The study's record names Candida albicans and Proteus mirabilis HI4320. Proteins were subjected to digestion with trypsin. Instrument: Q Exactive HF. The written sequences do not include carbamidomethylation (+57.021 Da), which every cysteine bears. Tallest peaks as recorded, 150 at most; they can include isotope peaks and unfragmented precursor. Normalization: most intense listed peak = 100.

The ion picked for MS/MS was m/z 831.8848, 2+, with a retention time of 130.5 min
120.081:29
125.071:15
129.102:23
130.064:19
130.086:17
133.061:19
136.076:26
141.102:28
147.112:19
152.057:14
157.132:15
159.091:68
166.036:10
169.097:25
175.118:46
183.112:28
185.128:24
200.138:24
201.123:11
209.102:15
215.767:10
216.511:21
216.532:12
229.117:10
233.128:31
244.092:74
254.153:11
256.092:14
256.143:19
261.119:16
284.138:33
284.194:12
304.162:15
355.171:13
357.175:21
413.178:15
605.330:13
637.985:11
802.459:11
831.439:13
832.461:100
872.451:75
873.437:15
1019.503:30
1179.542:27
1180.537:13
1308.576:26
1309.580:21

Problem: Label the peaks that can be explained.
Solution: 175.12 -> y1 +R, 304.16 -> y2 +E, 872.45 -> y7, 1019.50 -> y8 +F, 1179.54 -> y9 +C, 1308.58 -> y10 +E, 169.10 -> b2 +AP, 355.17 -> b3 +W, 141.10 -> a2, 413.18 -> int PWE, 120.08 -> Imm-F, 159.09 -> Imm-W, 1180.54 -> y9 isotope, 1309.58 -> y10 isotope

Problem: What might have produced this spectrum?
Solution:
#1 APWECFPQLTEER - 0.99

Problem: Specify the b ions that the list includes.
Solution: b2 and b3.

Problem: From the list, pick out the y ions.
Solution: y1, y2, y7, y8, y9 and y10.

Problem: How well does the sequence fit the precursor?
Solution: A theoretical m/z of 831.8827 puts the error at +2.6 ppm.